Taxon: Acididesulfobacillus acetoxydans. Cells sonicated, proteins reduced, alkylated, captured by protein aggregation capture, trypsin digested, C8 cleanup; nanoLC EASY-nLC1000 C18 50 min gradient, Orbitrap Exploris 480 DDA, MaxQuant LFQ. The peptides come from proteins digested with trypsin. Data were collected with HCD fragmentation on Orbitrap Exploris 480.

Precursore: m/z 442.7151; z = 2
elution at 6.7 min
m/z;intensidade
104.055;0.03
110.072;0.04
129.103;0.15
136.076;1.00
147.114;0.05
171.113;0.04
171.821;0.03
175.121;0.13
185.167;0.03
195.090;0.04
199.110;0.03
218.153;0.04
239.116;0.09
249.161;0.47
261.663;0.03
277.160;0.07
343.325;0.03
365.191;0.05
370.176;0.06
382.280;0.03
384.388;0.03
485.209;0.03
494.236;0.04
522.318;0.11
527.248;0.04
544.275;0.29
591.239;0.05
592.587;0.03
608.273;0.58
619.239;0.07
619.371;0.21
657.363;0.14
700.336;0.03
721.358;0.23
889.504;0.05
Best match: YLNEM(+15.99)AK
Assignment confidence: 99%
Could also be: n/a
Mods: oxidation on M5
Matched intensity: 66%
Cleavages seen: 6 of 6
Species: Acididesulfobacillus acetoxydans
Measured neutral mass: 883.416 Da
Residues the ladder does not order: none
Interpreted peaks: 104.055 (M immonium); 129.103 (y(1)-H2O); 136.076 (Y immonium); 147.114 (y(1)); 218.153 (y(2)); 249.161 (a(2)); 277.160 (b(2)); 365.191 (y(3)); 494.236 (y(4)); 591.239 (y(5)-NH3); 608.273 (y(5)); 657.363 (y(6)-CH4SO); 721.358 (y(6))